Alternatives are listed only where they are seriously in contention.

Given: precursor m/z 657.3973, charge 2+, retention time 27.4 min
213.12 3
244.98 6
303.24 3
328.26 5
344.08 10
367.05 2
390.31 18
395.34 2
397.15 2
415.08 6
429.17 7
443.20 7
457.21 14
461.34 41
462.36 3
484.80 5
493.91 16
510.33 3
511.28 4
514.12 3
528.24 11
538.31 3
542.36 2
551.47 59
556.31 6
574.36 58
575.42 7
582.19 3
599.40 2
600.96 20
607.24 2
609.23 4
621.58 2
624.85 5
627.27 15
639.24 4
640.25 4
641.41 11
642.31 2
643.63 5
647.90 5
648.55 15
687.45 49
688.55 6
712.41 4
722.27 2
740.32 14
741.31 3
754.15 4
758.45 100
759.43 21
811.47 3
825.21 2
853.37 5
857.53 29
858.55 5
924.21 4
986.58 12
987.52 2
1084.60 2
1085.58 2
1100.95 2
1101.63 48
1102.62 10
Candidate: IVDEVAIIASKR, 99%
Error: +6.5 ppm | Cleavages seen: 10 of 11 | Measured neutral mass: 1312.780 Da
Annotation:
* 758.45 = y7+
* 551.47 = y10++
* 574.36 = y5+
* 687.45 = y6+
* 1101.63 = y10+
* 461.34 = y4+
* 857.53 = y8+
* 759.43 = y7+ M+1
* 600.96 = y11++
* 390.31 = y3+
* 493.91 = y9++
* 648.55 = prec-H2O++
* 627.27 = b6+
* 740.32 = b7+
* 457.21 = b4+
* 986.58 = y9+
* 528.24 = a5+
* 1102.62 = y10+ M+1
* 344.08 = y6++
* 443.20 = y4-H2O+
* 575.42 = y5+ M+1
* 429.17 = a4+
* 688.55 = y6+ M+1
* 853.37 = b8+
* 858.55 = y8+ M+1
* 328.26 = b3+
* 609.23 = b6-H2O+
* 712.41 = a7+
* 462.36 = y4+ M+1
* 741.31 = b7+ M+1
* 213.12 = b2+
* 303.24 = y2+
* 538.31 = b5-H2O+
* 987.52 = y9+ M+1
* 1084.60 = y10-NH3+

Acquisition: In terms of species, the sample is from Schizosaccharomyces pombe. Sample details: treatment: mock pull-down. The protein sample was treated with trypsin for digestion. Which instrument? LTQ Orbitrap. Low-resolution MS/MS; allow 0.5 m/z on fragment masses.